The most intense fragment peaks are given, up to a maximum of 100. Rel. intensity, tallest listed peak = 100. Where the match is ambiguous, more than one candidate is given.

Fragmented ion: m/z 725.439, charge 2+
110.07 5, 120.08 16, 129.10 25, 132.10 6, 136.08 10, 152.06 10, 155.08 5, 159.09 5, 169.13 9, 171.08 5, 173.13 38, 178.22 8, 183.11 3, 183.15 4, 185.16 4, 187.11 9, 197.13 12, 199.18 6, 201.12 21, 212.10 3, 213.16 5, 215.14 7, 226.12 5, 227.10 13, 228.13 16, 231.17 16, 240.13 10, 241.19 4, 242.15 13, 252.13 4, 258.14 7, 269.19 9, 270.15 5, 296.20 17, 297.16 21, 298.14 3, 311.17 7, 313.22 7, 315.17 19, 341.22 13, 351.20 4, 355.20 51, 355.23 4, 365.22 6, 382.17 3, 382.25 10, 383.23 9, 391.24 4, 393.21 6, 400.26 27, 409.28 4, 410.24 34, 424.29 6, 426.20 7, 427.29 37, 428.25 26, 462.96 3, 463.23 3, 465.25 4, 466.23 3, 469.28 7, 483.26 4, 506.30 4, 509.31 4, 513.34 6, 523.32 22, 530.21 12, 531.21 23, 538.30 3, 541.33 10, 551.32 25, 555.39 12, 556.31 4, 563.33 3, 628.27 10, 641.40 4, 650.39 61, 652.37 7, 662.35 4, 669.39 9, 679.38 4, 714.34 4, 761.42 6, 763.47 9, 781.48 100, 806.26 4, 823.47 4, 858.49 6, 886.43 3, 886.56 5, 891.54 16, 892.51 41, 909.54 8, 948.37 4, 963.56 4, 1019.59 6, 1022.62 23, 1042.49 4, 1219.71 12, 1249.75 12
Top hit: SLGGLLQPEKPVVL
Assignment confidence: secure, 99%
Other candidates: nothing close
Modified residues: none
Formula: C67H116N16O19
Theoretical neutral mass: 1448.8603 Da
Organism: Homo sapiens
Neutral mass: 1448.863 Da
Order not shown by the fragments: S1-L2, P8-E9, P11-V12
Marked peaks: 132.10 y(1) | 169.13 internal PV-28 | 173.13 a(2) | 183.11 b(2)-18 | 197.13 internal PV | 201.12 b(2) | 213.16 y(2)-18 | 226.12 internal QP | 227.10 internal PE | 228.13 internal LGG | 231.17 y(2) | 240.13 b(3)-18 | 242.15 internal LQ | 258.14 b(3) | 296.20 internal PVV | 297.16 b(4)-18 | 315.17 b(4) | 341.22 internal LGGL | 355.20 internal PEK | 355.23 internal LLQ | 391.24 y(7)(2+) | 400.26 a(5) | 409.28 y(4)-18 | 410.24 b(5)-18 | 424.29 internal KPVV | 427.29 y(4) | 428.25 b(5) | 483.26 internal QPEK | 513.34 a(6) | 523.32 b(6)-18 | 541.33 b(6) | 551.32 internal PEKPV | 555.39 y(5) | 641.40 a(7) | 650.39 internal PEKPVV | 669.39 b(7) | 763.47 y(7)-18 | 781.48 y(7) | 891.54 y(8)-18 | 892.51 y(8)-17 | 909.54 y(8) | 1022.62 y(9) | 1219.71 b(12) | 1249.75 y(12)

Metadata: Taxon: Homo sapiens. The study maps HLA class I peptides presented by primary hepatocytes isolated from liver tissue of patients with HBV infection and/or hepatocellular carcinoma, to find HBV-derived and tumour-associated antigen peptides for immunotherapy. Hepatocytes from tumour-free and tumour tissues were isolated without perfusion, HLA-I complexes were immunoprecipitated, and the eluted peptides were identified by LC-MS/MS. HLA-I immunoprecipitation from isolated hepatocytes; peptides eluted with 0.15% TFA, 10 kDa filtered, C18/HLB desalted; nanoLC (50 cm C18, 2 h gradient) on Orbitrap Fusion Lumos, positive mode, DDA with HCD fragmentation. Experimental condition: extract: HLA-I bound peptides (immunoprecipitation). Keep in mind that nobody digested this sample with a protease before measuring it. Recorded with HCD fragmentation (instrument: Orbitrap Fusion Lumos).